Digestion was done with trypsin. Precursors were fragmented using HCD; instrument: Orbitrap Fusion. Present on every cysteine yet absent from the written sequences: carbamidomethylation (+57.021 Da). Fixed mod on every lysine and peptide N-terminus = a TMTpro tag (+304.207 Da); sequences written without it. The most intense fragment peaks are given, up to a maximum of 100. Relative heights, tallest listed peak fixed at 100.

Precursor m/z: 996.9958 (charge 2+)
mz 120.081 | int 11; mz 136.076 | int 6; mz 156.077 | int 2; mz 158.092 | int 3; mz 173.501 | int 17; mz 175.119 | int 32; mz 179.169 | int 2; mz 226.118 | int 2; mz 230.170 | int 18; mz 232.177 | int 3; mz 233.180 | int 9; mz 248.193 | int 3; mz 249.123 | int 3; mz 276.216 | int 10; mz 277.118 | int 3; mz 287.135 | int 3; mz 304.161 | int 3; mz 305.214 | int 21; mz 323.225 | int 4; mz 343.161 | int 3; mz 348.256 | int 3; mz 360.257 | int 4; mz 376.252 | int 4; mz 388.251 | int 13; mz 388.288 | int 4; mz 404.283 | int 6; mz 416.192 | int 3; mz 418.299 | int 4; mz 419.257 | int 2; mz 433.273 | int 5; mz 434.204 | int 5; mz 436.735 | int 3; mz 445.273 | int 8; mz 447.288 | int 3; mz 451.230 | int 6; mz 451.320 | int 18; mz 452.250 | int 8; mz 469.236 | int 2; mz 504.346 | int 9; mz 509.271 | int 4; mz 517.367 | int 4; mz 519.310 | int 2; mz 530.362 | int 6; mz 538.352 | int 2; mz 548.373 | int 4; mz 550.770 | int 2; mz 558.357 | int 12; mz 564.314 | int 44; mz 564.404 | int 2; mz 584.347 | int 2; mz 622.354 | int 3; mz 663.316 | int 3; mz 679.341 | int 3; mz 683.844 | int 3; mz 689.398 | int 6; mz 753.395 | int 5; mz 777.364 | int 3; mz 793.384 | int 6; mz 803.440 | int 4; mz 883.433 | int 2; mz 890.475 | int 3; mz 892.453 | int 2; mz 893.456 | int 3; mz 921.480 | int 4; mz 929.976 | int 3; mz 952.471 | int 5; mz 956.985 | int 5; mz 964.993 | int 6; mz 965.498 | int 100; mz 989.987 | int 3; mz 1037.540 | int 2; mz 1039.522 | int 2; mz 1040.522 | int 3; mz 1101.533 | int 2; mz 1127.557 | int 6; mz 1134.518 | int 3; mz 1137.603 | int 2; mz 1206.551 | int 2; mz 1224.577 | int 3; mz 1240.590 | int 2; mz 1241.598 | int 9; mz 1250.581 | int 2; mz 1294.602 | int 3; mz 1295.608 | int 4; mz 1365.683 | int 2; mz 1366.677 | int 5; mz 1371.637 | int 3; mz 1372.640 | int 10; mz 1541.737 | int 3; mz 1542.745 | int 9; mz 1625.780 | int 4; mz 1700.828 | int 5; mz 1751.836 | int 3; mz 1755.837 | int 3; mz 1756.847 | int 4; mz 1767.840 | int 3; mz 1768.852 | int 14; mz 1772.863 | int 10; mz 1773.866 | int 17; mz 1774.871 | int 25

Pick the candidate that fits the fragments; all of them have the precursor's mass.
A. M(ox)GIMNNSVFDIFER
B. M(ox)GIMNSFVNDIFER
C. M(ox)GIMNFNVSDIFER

Chosen: B (M(ox)GIMNSFVNDIFER). Per candidate, the matched b and y ions number 13 for A, 16 for B and 13 for C.

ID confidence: 0.99
Peak identities: 175.119: y1+, 304.161: y2+, 451.230: y3+, 564.314: y4+, 679.341: y5+, 793.384: y6+, 892.453: y7+, 1039.522: y8+, 1240.590: y10+, 1371.637: y11+, 1541.737: y13+, 452.250: b1+, 509.271: b2+, 622.354: b3+, 753.395: b4+, 1101.533: b7+, 158.092: y1-NH3+, 287.135: y2-NH3+, 434.204: y3-NH3+, 445.273: b2-CH4SO+, 558.357: b3-CH4SO+, 689.398: b4-CH4SO+, 803.440: b5-CH4SO+, 890.475: b6-CH4SO+, 1037.540: b7-CH4SO+, 1365.683: b10-CH4SO+, 964.993: precursor-CH4SO++, 343.161: int. NDI, 120.081: imm(F), 305.214: whole tag, 1040.522: y8+ isotope